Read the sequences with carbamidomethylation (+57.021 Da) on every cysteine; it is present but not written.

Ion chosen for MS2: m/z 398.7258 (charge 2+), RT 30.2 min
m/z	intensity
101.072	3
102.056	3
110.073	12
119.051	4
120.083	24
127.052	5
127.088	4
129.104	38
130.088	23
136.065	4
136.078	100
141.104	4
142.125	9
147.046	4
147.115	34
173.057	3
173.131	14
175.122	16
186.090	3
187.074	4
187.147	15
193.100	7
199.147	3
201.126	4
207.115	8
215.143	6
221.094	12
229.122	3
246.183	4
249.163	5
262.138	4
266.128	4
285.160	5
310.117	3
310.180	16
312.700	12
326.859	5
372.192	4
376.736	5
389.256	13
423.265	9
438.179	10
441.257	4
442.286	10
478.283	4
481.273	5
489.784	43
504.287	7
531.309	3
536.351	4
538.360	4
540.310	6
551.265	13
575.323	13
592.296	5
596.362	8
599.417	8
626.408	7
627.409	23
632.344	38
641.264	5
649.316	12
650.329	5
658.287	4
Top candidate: GDHQLVK
Match confidence: probable, 95%
Theoretical neutral mass: 795.4239 Da
Bonds covered: 5 of 6
Cleavage: one end was not made by the enzyme
Fragment annotation:
101.072	3	Q immonium
102.056	3	unknown
110.073	12	H immonium
119.051	4	unknown
120.083	24	unknown
127.052	5	unknown
127.088	4	unknown
129.104	38	y1-H2O
130.088	23	y1-NH3
136.065	4	unknown
136.078	100	unknown
141.104	4	unknown
142.125	9	unknown
147.046	4	unknown
147.115	34	y1
173.057	3	b2
173.131	14	unknown
175.122	16	unknown
186.090	3	unknown
187.074	4	unknown
187.147	15	unknown
193.100	7	unknown
199.147	3	unknown
201.126	4	unknown
207.115	8	unknown
215.143	6	unknown
221.094	12	unknown
229.122	3	unknown
246.183	4	y2
249.163	5	unknown
262.138	4	unknown
266.128	4	unknown
285.160	5	unknown
310.117	3	b3
310.180	16	unknown
312.700	12	y5²⁺
326.859	5	unknown
372.192	4	unknown
376.736	5	unknown
389.256	13	unknown
423.265	9	unknown
438.179	10	b4
441.257	4	unknown
442.286	10	unknown
478.283	4	unknown
481.273	5	unknown
489.784	43	unknown
504.287	7	unknown
531.309	3	unknown
536.351	4	unknown
538.360	4	unknown
540.310	6	unknown
551.265	13	b5
575.323	13	unknown
592.296	5	unknown
596.362	8	unknown
599.417	8	unknown
626.408	7	unknown
627.409	23	unknown
632.344	38	unknown
641.264	5	unknown
649.316	12	unknown
650.329	5	b6
658.287	4	unknown

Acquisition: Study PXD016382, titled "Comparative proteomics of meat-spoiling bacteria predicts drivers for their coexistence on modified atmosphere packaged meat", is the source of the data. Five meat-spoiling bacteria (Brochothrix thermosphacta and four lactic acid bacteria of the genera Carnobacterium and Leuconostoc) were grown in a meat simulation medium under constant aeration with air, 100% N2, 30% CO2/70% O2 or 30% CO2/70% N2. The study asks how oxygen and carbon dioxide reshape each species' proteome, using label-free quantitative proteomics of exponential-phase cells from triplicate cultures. Proteins were cut into peptides with trypsin. Spectra were acquired by HCD fragmentation; the instrument was Q Exactive HF-X.